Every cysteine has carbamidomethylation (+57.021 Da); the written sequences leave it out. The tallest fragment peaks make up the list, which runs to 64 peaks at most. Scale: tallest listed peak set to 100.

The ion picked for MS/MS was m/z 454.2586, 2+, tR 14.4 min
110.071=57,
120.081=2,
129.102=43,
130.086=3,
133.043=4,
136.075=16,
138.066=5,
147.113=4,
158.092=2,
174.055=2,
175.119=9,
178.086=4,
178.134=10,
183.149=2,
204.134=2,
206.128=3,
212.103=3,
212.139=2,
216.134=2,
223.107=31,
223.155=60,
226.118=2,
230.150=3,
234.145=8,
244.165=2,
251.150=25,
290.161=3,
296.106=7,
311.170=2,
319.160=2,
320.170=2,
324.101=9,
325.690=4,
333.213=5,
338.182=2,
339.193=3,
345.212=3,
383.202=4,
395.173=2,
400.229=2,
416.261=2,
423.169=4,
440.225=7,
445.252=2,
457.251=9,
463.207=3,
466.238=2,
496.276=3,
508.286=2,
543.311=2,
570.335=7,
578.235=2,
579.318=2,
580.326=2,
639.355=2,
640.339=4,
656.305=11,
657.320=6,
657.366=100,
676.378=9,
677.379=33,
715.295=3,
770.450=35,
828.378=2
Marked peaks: 110.071 imm H; 158.092 y1-NH3; 175.119 y1; 223.155 a2; 226.118 int PQ; 251.150 b2; 320.170 b3-H2O; 338.182 b3; 383.202 y3-NH3; 400.229 y3; 440.225 y4-NH3; 445.252 precursor-H2O++; 457.251 y4; 508.286 b5; 570.335 y5; 639.355 y6-H2O; 640.339 y6-NH3; 657.366 y6; 770.450 y7
Likeliest peptide: HISIGPQR 0.99
Elemental formula: C39H66N14O11; Calculated monoisotopic mass: 906.5035 Da; Explained intensity: 55%; Backbone bonds with an ion: 6 of 7; Neutral mass: 906.503 Da

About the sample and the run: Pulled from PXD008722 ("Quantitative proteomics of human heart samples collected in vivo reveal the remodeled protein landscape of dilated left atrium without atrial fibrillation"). The specimen is from Homo sapiens. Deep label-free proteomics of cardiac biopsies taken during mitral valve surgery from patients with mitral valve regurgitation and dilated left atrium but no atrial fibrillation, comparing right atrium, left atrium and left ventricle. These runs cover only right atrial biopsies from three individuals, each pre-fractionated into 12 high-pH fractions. Sample conditions: material: right atrium biopsy; clinical group: mitral valve regurgitation; fraction: 11. Protease: trypsin. Fragmentation by HCD; spectra measured on Q Exactive.